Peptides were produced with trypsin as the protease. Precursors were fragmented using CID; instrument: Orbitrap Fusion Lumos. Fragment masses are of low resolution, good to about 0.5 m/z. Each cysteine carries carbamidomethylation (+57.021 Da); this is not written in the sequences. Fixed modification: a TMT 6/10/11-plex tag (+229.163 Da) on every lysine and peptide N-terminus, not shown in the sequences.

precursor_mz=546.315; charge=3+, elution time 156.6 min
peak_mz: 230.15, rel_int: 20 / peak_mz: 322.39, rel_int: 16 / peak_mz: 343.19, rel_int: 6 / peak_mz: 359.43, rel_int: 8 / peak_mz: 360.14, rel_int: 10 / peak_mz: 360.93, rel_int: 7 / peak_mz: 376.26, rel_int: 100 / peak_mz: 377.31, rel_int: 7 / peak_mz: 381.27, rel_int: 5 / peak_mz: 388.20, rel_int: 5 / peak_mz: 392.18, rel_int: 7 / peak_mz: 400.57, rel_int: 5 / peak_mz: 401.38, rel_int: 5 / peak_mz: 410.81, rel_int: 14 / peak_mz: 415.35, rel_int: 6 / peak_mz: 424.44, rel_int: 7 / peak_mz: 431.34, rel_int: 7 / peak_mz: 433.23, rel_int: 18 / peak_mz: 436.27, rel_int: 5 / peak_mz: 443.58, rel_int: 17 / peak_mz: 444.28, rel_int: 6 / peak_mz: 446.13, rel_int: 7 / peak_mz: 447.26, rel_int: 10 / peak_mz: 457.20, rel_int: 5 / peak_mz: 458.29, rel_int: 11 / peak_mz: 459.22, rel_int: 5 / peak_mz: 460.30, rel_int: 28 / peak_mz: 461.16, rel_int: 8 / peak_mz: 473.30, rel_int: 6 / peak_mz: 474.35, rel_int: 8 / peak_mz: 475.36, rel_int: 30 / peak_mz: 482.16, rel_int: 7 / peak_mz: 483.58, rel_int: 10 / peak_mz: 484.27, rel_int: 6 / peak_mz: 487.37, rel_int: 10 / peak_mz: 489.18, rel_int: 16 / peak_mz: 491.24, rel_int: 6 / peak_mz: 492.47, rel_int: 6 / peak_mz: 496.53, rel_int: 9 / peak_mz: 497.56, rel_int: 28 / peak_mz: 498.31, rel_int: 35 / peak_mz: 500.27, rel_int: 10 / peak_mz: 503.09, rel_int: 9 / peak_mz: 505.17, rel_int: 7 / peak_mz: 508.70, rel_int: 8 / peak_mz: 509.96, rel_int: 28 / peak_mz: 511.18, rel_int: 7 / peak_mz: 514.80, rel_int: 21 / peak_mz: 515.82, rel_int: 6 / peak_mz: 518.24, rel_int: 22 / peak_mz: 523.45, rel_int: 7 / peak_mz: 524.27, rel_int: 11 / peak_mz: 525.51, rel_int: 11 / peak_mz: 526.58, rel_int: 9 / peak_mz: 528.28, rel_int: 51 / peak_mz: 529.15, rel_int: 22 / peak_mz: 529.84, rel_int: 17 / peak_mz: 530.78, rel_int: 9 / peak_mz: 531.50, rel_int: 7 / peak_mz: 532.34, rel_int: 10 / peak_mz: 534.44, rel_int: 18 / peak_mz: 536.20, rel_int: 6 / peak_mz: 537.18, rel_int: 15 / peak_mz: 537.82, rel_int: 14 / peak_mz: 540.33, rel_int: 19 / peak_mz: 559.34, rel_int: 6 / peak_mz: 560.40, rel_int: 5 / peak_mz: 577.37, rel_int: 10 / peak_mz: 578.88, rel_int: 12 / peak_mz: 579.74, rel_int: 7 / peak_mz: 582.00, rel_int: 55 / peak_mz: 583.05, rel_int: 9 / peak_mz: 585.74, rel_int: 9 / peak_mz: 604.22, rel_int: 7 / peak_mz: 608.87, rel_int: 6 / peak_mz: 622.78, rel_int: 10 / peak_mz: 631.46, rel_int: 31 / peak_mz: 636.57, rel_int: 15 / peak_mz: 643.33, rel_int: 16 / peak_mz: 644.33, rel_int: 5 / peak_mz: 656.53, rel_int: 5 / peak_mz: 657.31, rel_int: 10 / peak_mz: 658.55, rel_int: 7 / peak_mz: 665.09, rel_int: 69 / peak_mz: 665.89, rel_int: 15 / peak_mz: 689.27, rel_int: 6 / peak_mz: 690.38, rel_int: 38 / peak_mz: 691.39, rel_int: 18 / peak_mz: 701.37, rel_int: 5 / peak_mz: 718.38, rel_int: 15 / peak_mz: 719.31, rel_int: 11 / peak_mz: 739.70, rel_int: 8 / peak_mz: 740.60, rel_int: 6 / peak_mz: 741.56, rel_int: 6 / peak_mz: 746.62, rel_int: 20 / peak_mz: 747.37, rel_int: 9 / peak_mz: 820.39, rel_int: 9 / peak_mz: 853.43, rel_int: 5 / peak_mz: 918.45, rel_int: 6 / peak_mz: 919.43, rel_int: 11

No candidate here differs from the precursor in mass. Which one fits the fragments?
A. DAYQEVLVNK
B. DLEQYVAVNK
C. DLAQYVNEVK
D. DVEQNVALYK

The answer is C. For the b and y ions, the match counts are 4 for A, 3 for B, 11 for C and 4 for D.

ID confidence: almost certain, 99%
What each peak is:
m/z 376.26: y1+
m/z 377.31: y1+ isotope
m/z 410.81: b5++
m/z 458.29: b2+
m/z 460.30: b6++
m/z 475.36: y2+
m/z 582.00: b8++
m/z 631.46: b9++
m/z 657.31: b4+
m/z 718.38: y4+
m/z 820.39: b5+
m/z 919.43: b6+